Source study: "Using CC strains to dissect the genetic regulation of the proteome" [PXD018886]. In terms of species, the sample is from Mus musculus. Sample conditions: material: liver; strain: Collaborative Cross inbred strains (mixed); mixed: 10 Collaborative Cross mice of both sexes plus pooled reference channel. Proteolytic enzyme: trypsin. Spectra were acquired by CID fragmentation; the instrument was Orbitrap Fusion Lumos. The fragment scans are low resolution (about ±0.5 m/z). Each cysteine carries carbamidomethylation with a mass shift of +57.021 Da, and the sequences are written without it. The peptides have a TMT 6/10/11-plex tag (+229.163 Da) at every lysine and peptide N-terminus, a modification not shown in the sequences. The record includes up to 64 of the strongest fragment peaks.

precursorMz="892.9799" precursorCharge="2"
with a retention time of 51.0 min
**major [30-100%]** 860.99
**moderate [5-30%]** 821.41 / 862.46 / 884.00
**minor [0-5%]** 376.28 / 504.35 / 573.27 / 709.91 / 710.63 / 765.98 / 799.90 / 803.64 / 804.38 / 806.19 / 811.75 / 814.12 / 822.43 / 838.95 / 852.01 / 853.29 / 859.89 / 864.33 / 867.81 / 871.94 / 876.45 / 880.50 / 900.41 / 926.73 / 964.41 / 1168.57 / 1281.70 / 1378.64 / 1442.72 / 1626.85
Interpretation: ITEEM(ox)DGFLQK - 0.90
Formula: C73[13C]8H131N15[15N]2O25S
Calculated monoisotopic mass: 1783.9432 Da
Share of listed intensity explained: 13%
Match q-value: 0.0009
Taxon: Mus musculus
Stretches of unproven order: T2-D6, G7-F8
Ion assignments: 884.00 -> prec-H2O^2, 964.41 -> b(6), 1442.72 -> y(10), 804.38 -> y(5)-NH3, 504.35 -> y(2), 376.28 -> y(1), 1168.57 -> b(8)